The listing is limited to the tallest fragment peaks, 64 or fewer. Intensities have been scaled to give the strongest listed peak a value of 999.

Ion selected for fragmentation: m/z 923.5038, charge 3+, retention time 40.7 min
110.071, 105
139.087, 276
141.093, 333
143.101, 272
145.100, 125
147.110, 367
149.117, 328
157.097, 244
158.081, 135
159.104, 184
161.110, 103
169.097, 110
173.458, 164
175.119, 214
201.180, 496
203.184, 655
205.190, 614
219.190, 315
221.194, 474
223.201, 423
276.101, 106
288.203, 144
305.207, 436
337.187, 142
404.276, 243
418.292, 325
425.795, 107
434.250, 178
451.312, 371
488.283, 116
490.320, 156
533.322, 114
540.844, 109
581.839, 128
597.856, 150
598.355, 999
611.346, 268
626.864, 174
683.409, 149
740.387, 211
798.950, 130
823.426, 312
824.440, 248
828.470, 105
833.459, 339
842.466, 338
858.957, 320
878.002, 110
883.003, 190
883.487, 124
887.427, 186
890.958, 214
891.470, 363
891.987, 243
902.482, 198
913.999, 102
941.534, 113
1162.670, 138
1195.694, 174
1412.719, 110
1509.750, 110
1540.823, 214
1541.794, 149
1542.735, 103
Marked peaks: 451.312 is y1 +K[iTRAQ8plex], 611.346 is y2 +C[Carbamidomethyl], 740.387 is y3 +E, 887.427 is y4 +M[Oxidation], 418.292 is b1 +[iTRAQ8plex]-L, 425.795 is b2^2 +K[iTRAQ8plex], 490.320 is b3^2 +E, 540.844 is b4^2 +T, 1195.694 is b5 +N[Deamidated], 598.355 is b5^2, 626.864 is b6^2 +G, 683.409 is b7^2 +L, 798.950 is b10^2 +SGS, 842.466 is b11^2 +S, 891.987 is b12^2 +V, 941.534 is b13^2 +V, 823.426 is y4-CH4SO, 833.459 is b11-H2O^2, 883.003 is b12-H2O^2, 883.487 is b12-NH3^2
Proposed peptide: [iTRAQ8plex]-LK[iTRAQ8plex]ETN[Deamidated]GLSGSSVVM[Oxidation]EC[Carbamidomethyl]K[iTRAQ8plex], probability 99%
PTMs: an iTRAQ 8-plex tag on the N-terminus, an iTRAQ 8-plex tag on K2, deamidation on N5, oxidation on M14, carbamidomethylation on C16 and an iTRAQ 8-plex tag on K17; Formula: C96[13C]21H202N29[15N]3O39S2; Monoisotopic mass: 2767.4864 Da; Precursor mass error: +1.1 ppm; Protein match: Titin (A0A480SN35); Position in protein: 3155-3171; Protein's organism: Sus scrofa; Measured neutral mass: 2767.490 Da; Residues the ladder does not order: S8-S10

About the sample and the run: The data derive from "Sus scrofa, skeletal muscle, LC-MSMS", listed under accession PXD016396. Organism(s): Sus scrofa domesticus. Weaned piglets were fed a control diet (1.31% lysine), a lysine-deficient diet (0.83%), or a lysine-deficient diet followed by rescue with the control level, to test whether satellite cells and the mTORC1 pathway mediate lysine-driven muscle growth. Longissimus dorsi muscle from day 28 was analysed by 8-plex iTRAQ proteomics, with the three diet groups multiplexed in each run. Conditions of this sample: run type: fraction series; strain: Duroc x Landrace x Large White crossbred; material: longissimus dorsi skeletal muscle; multiplexed diets: control (1.31% lysine), lysine deficiency (0.83% lysine), lysine rescue, pooled reference; fraction: 10. Proteins were cut into peptides with trypsin. Instrument used: Orbitrap Fusion. Fragmentation used: HCD.